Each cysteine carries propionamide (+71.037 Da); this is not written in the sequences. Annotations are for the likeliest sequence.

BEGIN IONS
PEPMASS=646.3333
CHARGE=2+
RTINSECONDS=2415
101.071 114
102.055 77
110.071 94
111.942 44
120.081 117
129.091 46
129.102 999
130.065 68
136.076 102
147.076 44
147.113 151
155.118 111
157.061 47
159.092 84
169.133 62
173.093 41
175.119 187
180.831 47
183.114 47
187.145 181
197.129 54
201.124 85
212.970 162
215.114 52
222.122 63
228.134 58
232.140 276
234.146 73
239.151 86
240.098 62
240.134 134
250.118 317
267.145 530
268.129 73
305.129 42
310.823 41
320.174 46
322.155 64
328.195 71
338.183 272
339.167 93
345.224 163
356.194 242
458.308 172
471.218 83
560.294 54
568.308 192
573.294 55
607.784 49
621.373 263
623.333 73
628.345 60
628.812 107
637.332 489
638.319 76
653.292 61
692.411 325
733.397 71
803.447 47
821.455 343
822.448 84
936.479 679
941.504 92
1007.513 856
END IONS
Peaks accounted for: 1007.513 y9 | 936.479 y8 | 267.145 b2-H2O | 637.332 p-H2O++ | 821.455 y7 | 692.411 y6 | 232.140 y2 | 338.183 b3-H2O | 621.373 y5 | 356.194 b3 | 568.308 y10++ | 175.119 y1 | 458.308 y4 | 345.224 y3 | 101.071 Imm-Q | 136.076 Imm-Y | 339.167 b3-NH3 | 471.218 b4 | 102.055 Imm-E | 268.129 b2-NH3 | 328.195 a3 | 653.292 b6-H2O | 215.114 y2-NH3 | 157.061 b1 | 803.447 y7-H2O
Suggested sequence: [+27.9949]-QKADEAYLIGR [probable, 90%]
Mods: formylation on the N-terminus | Elemental formula: C56H90N16O19 | Monoisotopic mass: 1290.6568 Da | Mass error: -3.7 ppm | Share of listed intensity explained: 58% | Cleavages seen: 10 of 10 | Order not shown by the fragments: none

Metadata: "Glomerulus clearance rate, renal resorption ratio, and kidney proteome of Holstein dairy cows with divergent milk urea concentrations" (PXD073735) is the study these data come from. In terms of species, the sample is from Bos taurus. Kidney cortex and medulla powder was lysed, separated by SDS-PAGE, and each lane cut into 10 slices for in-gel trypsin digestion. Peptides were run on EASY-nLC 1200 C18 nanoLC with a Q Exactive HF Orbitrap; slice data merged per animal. Sample conditions: strain: German Holstein; material: kidney cortex and medulla; medium: total mixed ration, 15% crude protein. Protein cleavage by trypsin. What were the spectra measured on? Q Exactive HF.